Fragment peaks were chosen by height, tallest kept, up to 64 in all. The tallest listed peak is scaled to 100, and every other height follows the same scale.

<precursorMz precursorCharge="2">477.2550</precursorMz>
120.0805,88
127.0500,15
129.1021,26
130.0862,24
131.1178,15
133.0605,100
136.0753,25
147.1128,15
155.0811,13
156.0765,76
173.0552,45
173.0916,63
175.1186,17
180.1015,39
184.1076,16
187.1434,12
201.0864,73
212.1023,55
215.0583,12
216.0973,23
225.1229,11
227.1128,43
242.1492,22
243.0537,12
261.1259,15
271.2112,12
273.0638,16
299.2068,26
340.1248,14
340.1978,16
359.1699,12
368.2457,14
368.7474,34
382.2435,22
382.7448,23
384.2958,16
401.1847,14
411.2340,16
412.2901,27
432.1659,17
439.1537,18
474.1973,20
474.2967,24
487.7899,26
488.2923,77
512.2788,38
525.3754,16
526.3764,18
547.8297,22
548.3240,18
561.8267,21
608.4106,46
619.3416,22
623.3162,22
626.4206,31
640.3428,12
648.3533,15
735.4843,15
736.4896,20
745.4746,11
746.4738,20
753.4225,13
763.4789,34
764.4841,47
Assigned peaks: 156.0765 is y_1; 201.0864 is b_2; 173.0916 is a_2; 227.1128 is y_2; 512.2788 is y_5; 623.3162 is y_6-NH3; 340.1978 is y_3; 411.2340 is y_4; 753.4225 is y_7; 640.3428 is y_6
Peptide call: AELQTALAH
Match probability: 0.99
Monoisotopic mass: 952.4978 Da | Precursor mass error: -2.5 ppm | Bond coverage: 7 of 8 | Protein: Golgin subfamily A member 2 (GOLGA2, Q08379) | Location: 231-239 | Protein's organism: Homo sapiens | Precursor neutral mass: 952.495 Da | Peptide ends: one end was not made by the enzyme

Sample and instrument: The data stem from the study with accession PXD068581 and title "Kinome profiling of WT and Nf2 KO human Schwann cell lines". The analysed material came from Homo sapiens. Conditions of this sample: strain: hTERT ipn02.3 2lambda Schwann cell line; material: cultured Schwann cells; genotype: NF2 knockout; clone: NF2 knockout clone 3; medium: DMEM with 10% fetal bovine serum; extract: multiplexed kinase inhibitor bead (MIB) enrichment. Cleaved with trypsin. Which instrument and fragmentation? Q Exactive HF and HCD.